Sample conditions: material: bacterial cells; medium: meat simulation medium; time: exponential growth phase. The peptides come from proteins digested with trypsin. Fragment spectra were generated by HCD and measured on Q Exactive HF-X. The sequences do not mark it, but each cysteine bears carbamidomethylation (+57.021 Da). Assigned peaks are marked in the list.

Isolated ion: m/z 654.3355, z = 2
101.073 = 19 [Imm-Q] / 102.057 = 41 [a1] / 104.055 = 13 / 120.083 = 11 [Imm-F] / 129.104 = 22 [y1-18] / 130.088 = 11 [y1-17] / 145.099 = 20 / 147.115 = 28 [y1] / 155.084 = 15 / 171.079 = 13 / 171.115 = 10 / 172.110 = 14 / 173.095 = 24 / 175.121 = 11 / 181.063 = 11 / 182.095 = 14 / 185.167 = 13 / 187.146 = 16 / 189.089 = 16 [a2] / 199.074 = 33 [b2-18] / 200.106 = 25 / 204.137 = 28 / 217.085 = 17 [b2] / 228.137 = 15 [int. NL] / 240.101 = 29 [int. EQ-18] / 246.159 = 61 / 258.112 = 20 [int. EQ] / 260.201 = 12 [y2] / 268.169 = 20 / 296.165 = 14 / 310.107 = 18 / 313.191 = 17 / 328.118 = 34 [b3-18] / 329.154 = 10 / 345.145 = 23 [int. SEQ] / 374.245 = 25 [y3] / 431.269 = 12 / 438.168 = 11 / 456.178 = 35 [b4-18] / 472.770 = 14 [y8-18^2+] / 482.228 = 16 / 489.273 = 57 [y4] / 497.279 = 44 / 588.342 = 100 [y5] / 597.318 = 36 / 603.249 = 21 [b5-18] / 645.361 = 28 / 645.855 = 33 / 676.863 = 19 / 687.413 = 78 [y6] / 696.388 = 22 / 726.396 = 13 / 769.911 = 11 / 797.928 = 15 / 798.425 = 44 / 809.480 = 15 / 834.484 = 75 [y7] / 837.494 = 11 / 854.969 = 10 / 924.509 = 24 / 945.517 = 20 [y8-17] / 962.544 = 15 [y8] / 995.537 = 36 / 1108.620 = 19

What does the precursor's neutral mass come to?
The neutral mass is 1306.656 Da, from (m/z − 1.00728) × 2.

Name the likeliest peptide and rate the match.
ESEQFVVDNLK (prob. 0.99)
Probably mixed in: QAIADLVHVDAR, charge 2, m/z 654.37; its peaks: y1 175.12, b2 200.11, y2 246.16, b3 313.19, y5 597.32, y6 696.39, y9 995.54, y10 1108.62